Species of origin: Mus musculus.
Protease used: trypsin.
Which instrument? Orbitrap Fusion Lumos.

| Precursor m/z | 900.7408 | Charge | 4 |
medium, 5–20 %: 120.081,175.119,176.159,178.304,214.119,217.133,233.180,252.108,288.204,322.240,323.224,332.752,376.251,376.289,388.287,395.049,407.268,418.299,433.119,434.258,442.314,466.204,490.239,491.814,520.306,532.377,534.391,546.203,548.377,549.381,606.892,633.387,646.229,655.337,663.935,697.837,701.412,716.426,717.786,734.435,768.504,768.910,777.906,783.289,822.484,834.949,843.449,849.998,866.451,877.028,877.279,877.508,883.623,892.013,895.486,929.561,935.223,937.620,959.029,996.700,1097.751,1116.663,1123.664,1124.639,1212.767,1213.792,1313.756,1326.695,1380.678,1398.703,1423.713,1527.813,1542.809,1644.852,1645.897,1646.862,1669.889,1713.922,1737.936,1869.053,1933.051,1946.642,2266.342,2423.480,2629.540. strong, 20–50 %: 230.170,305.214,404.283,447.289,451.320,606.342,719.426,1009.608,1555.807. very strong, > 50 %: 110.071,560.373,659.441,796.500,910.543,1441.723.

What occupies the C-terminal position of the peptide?
Lysine, K.

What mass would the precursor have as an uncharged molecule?
Neutral mass: 3598.934 Da; formula: (m/z − 1.00728) × 4.

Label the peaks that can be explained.
451.320 [y1]; 883.623 [y2]; 442.314 [y2 2+]; 996.700 [y3]; 1097.751 [y4]; 549.381 [y4 2+]; 606.892 [y5 2+]; 849.998 [y10 2+]; 1933.051 [y12]; 376.251 [b1]; 447.289 [b2]; 560.373 [b3]; 659.441 [b4]; 796.500 [b5]; 910.543 [b6]; 1009.608 [b7]; 1124.639 [b8]; 606.342 [b9 2+]; 1326.695 [b10]; 1441.723 [b11]; 777.906 [b12 2+]; 1869.053 [y12-CH4SO]; 655.337 [b10-NH3 2+]; 1423.713 [b11-H2O]; 768.910 [b12-H2O 2+]; 532.377 [a3]; 768.504 [a5]; 214.119 [int NV]; 252.108 [int HN]; 433.119 [int DSDD]; 466.204 [int HNVD]; 110.071 [immonium H]; 305.214 [whole tag]

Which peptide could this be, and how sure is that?
(tmtpro)-AAIVHNVDSDDLISM(ox)GSNDIDTLK(tmtpro)K(tmtpro)
Est. probability: 0.99

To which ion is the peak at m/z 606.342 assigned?
The ion b9 2+ gives the peak at m/z 606.342; it corresponds to the first 9 residues (AAIVHNVDS), charge 2+.